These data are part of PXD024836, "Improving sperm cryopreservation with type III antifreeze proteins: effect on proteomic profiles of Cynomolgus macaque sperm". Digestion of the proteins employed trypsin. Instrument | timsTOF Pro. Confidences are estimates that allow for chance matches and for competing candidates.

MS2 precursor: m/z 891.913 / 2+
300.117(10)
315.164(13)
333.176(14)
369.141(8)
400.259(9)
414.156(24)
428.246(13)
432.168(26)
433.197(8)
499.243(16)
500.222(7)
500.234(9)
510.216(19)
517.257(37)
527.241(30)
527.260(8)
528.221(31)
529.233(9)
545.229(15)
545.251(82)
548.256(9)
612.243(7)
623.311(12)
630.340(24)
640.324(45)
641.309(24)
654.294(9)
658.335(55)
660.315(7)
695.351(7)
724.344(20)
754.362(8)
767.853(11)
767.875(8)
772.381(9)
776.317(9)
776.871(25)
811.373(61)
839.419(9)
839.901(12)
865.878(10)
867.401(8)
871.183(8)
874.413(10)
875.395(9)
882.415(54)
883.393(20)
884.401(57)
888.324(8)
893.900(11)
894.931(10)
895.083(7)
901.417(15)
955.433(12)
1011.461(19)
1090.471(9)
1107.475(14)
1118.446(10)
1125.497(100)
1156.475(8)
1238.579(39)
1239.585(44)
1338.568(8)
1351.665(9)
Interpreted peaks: y3 = 333.176 | y6 = 724.344 | y7 = 811.373 | y8 = 882.415 | y9 = 1011.461 | y10 = 1125.497 | y11 = 1238.579 | y12 = 1351.665 | y14++ = 776.871 | b4 = 432.168 | b5 = 545.251 | b6 = 658.335 | b7 = 772.381 | b8 = 901.417 | y3-H2O = 315.164 | y4-H2O = 428.246 | y8-NH3++ = 433.197 | y10-H2O = 1107.475 | y14-H2O++ = 767.875 | b3-H2O = 300.117 | b4-H2O = 414.156 | b5-H2O = 527.241 | b5-NH3 = 528.221 | b6-H2O = 640.324 | b6-NH3 = 641.309 | b7-H2O = 754.362 | b8-NH3 = 884.401 | b9-NH3 = 955.433 | a5 = 517.257 | a6 = 630.340 | precursor-NH3++ = 883.393 | y11 iso1 = 1239.585
Ranked matches:
1. ETSNLINEASDYLEGK (99%)
Modifications: none
Intensity explained: 75%
Cleavages seen: 9 of 15
Stretches of unproven order: E1-T2, S3-N4, D11-L13, E14-K16